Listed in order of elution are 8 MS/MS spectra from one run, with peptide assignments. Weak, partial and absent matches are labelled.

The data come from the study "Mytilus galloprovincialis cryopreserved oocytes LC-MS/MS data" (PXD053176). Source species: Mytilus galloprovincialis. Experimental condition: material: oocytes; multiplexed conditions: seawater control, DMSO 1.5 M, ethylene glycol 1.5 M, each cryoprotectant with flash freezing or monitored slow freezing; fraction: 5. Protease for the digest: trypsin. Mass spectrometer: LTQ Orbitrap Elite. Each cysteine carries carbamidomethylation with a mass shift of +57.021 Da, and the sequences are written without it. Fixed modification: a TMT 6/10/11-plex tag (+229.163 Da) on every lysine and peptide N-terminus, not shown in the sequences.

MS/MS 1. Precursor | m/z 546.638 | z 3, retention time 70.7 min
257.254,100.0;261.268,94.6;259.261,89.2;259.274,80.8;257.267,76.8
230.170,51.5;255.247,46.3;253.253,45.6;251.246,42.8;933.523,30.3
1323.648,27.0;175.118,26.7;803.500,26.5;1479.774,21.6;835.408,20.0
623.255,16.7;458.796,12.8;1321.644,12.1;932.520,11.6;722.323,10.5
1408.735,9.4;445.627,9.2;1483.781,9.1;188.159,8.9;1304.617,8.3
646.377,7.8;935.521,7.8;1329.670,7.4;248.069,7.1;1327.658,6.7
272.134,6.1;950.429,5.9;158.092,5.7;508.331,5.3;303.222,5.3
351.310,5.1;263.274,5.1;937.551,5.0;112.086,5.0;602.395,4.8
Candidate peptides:
- TKDLVSCSNR 90%
Observed mass: 1636.892 Da
Marked peaks:
  230.170 intact tag
  175.118 y1
  803.500 b3
  835.408 y7
  623.255 y5
  458.796 b4^2+
  722.323 y6
  272.134 y2-NH3
  950.429 y8
  158.092 y1-NH3
  508.331 b5^2+
  303.222 a1
  112.086 R-NH3 immonium

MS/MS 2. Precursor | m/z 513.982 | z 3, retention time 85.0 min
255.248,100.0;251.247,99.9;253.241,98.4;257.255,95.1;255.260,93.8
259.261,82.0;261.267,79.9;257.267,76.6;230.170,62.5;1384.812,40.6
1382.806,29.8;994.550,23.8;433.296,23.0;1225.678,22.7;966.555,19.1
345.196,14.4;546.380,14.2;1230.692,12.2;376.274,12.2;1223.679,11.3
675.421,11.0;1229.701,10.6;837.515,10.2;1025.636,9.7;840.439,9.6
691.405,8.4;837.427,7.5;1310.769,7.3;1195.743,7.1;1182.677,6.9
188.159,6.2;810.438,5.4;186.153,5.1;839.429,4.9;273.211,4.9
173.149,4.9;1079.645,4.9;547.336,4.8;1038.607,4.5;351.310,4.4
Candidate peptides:
- DKYEIGK 90%
Observed mass: 1538.924 Da
Marked peaks:
  230.170 intact tag
  994.550 b4
  433.296 y2
  345.196 b1
  546.380 y3
  376.274 y1
  675.421 y4
  837.515 a3
  1195.743 y6

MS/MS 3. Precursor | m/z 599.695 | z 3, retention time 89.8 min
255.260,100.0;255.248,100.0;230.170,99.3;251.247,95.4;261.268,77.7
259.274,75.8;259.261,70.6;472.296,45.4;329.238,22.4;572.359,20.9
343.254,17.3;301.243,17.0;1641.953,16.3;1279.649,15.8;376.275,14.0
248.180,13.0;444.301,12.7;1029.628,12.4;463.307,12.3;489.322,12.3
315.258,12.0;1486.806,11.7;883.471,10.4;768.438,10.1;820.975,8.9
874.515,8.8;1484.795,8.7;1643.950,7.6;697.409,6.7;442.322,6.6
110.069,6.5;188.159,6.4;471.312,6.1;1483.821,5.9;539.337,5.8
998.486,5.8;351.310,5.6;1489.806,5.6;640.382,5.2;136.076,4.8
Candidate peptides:
- VIKDDAGTYK 90%
Observed mass: 1796.063 Da
Marked peaks:
  230.170 intact tag
  329.238 b1
  301.243 a1
  376.275 y1
  1029.628 b5
  883.471 y6
  768.438 y5
  697.409 y4
  442.322 b2
  539.337 y2
  998.486 y7
  640.382 y3
  136.076 Y immonium

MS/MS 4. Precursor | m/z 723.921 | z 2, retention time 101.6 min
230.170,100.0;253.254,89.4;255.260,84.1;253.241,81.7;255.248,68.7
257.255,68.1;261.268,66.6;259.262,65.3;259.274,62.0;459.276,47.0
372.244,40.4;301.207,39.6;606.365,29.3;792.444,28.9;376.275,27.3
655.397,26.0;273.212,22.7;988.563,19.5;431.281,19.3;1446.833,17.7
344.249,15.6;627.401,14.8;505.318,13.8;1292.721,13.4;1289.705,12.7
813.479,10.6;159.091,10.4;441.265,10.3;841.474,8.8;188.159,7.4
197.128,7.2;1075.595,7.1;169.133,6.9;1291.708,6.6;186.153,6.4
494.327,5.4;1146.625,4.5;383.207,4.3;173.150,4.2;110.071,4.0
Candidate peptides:
- AASPVWTEK 99%
Observed mass: 1445.827 Da
Marked peaks:
  230.170 intact tag
  459.276 b3
  372.244 b2
  301.207 b1
  606.365 y3
  792.444 y4
  376.275 y1
  655.397 b5
  273.212 a1
  988.563 y6
  431.281 a3
  1446.833 parent
  344.249 a2
  627.401 a5
  505.318 y2
  813.479 a6
  159.091 W immonium
  441.265 b3-H2O
  841.474 b6
  1075.595 y7
  1146.625 y8
  383.207 internal PVW

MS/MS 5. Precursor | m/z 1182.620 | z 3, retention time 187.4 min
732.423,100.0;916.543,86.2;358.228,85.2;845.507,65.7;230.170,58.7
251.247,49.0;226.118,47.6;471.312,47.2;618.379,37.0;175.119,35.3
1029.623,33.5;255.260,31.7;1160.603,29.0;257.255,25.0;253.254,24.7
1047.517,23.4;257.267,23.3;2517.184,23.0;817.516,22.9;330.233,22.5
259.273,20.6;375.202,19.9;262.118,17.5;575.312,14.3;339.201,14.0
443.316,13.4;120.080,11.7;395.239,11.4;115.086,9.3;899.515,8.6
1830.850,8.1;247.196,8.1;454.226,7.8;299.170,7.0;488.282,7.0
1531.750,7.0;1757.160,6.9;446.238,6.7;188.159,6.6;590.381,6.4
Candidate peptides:
- QIFNLAIPQIDTNGNEELEIGEFRSLAER 90%
Observed mass: 3544.838 Da
Marked peaks:
  732.423 b4
  916.543 b6
  358.228 b1
  845.507 b5
  230.170 intact tag
  226.118 internal PQ
  471.312 b2
  618.379 b3
  175.119 y1
  1029.623 b7
  1160.603 y10-NH3
  1047.517 y9-NH3
  817.516 a5
  330.233 a1
  375.202 y3
  262.118 internal FN
  575.312 y5
  339.201 internal IPQ
  443.316 a2
  120.080 F immonium
  899.515 b6-NH3
  454.226 internal PQID
  299.170 internal NLA
  488.282 y4
  446.238 internal FNLA
  590.381 a3

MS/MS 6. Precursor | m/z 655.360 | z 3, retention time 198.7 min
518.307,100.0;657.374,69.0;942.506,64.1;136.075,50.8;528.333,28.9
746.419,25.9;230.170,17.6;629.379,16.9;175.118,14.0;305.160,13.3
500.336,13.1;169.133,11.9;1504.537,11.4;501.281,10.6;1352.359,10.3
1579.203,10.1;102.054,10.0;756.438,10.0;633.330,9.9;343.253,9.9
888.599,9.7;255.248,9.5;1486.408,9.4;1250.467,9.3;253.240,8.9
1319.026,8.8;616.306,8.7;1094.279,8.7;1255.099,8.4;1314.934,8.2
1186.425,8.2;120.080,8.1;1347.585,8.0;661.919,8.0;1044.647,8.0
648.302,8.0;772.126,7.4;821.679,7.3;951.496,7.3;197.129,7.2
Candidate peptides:
- IGQEVADYLLDPVFR 99%
Observed mass: 1963.058 Da
Marked peaks:
  518.307 y4
  657.374 b4
  942.506 b7
  136.075 Y immonium
  528.333 b3
  746.419 y6
  230.170 intact tag
  629.379 a4
  175.118 y1
  305.160 y2-NH3
  500.336 a3
  169.133 internal PV-CO
  501.281 y4-NH3
  102.054 E immonium
  756.438 b5
  633.330 y5
  343.253 b1
  616.306 y5-NH3
  120.080 F immonium
  197.129 internal PV

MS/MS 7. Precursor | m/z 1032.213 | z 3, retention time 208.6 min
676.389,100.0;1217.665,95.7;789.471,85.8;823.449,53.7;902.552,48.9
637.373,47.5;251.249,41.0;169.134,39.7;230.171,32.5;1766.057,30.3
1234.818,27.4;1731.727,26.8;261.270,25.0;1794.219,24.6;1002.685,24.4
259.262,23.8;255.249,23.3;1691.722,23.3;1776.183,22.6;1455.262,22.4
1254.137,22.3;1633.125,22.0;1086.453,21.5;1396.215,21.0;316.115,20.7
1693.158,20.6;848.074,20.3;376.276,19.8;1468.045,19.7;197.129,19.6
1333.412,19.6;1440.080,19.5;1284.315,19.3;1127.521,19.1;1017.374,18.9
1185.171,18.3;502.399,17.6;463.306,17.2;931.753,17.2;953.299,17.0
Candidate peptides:
- FAIDLIAEDPVVVCEASNVWSSSK 90%
Observed mass: 3093.617 Da
Marked peaks:
  676.389 b4
  1217.665 b9
  789.471 b5
  823.449 y5
  902.552 b6
  637.373 y4
  230.171 intact tag
  316.115 internal AED
  376.276 y1
  463.306 y2

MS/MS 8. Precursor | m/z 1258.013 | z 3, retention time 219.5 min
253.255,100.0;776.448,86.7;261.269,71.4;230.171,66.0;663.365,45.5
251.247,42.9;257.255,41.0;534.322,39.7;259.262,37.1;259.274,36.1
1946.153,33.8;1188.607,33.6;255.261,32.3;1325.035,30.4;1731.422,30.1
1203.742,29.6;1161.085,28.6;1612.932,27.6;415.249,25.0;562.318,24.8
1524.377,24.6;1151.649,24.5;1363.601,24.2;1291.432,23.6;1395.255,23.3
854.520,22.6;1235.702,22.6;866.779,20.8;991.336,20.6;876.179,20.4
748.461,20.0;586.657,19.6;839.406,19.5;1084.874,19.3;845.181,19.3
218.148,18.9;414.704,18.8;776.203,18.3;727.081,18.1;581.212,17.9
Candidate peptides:
- ANFTLPEEGVLFDTVEFIELDKEEATK 60%
- anything else 40%
Observed mass: 3771.017 Da
Marked peaks:
  776.448 b5
  230.171 intact tag
  663.365 b4
  534.322 a3
  1188.607 b9
  415.249 b2
  562.318 b3